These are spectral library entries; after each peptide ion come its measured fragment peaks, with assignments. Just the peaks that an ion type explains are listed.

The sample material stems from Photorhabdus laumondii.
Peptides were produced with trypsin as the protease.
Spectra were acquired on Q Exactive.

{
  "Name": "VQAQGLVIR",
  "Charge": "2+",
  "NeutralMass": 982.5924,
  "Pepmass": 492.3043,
  "m_z": [72.082, 86.097, 101.072, 172.108, 175.119, 186.088, 200.103, 200.140, 211.108, 228.135, 271.176, 288.204, 299.172, 387.271, 442.771, 500.358, 557.378, 668.409, 685.436, 739.448, 756.473, 867.504, 884.527],
  "h": [96, 23, 6, 3, 11, 1, 17, 5, 20, 50, 1, 6, 11, 9, 1, 3, 23, 4, 22, 3, 100, 12, 5],
  "assignment": ["Imm-V", "Imm-L/I", "Imm-Q", "int QA-CO", "y1", "int QG", "int QA", "a2", "b2-NH3", "b2", "a3", "y2", "b3", "y3", "y8++", "y4", "y5", "y6-NH3", "y6", "y7-NH3", "y7", "y8-NH3", "y8"]
}
P(correct): 99%

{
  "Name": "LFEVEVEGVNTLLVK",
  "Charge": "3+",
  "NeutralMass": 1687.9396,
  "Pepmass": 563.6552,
  "m_z": [120.081, 129.103, 130.087, 147.113, 157.098, 159.077, 187.072, 197.129, 199.181, 201.124, 211.108, 215.140, 216.098, 227.176, 229.119, 233.165, 246.182, 261.161, 277.120, 286.141, 328.189, 329.183, 335.218, 340.152, 358.163, 359.267, 376.188, 390.203, 442.268, 461.280, 472.350, 489.273, 505.231, 573.393, 590.324, 600.305, 618.313, 670.418, 687.441, 717.385, 826.514, 843.535, 954.565, 972.574],
  "h": [77, 58, 21, 47, 5, 5, 15, 6, 5, 35, 7, 5, 6, 6, 37, 41, 16, 42, 26, 6, 5, 22, 5, 7, 16, 24, 16, 37, 14, 7, 17, 22, 14, 27, 6, 6, 37, 12, 100, 7, 6, 62, 6, 26],
  "assignment": ["Imm-F", "y1-H2O", "y1-NH3", "y1", "int GV", "int EG-CO", "int EG", "int TL-H2O", "int LL-CO", "int EV-CO", "int EV-H2O", "int TL", "int NT", "int LL", "int EV", "a2", "y2", "b2", "int FE", "int VEG", "int VEV", "int NTL", "y6-H2O++", "int EVE-H2O", "int EVE", "y3", "int FEV", "b3", "int NTLL", "a4", "y4", "b4", "int FEVE", "y5", "a5", "b5-H2O", "b5", "y6-NH3", "y6", "b6", "y8-NH3", "y8", "y9-H2O", "y9"]
}
P(correct): 99%

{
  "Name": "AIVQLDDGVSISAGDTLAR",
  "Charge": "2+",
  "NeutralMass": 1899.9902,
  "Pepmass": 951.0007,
  "m_z": [157.134, 175.119, 185.129, 214.155, 228.134, 242.150, 246.156, 284.197, 341.218, 357.177, 359.241, 412.256, 456.244, 460.288, 472.197, 497.345, 525.341, 632.337, 640.371, 703.374, 755.392, 790.406, 800.404, 812.414, 903.490, 911.483, 980.503, 990.522, 1089.590, 1146.613, 1261.640, 1376.667, 1489.750, 1599.798, 1600.788, 1617.807, 1716.874],
  "h": [26, 13, 50, 5, 45, 8, 8, 22, 11, 8, 4, 25, 9, 21, 6, 5, 11, 18, 4, 20, 4, 66, 11, 7, 23, 6, 4, 100, 14, 36, 27, 63, 40, 3, 8, 13, 4],
  "assignment": ["a2", "y1", "b2", "int QL-CO", "int VQ", "int QL", "y2", "b3", "int IVQ", "int QLD", "y3", "b4", "int VQLD", "y4", "int QLDD", "a5", "b5", "y6", "b6", "y7", "b7", "y8", "y16-H2O++", "b8", "y9", "b9", "b10-H2O", "y10", "y11", "y12", "y13", "y14", "y15", "y16-H2O", "y16-NH3", "y16", "y17"]
}
P(correct): 99%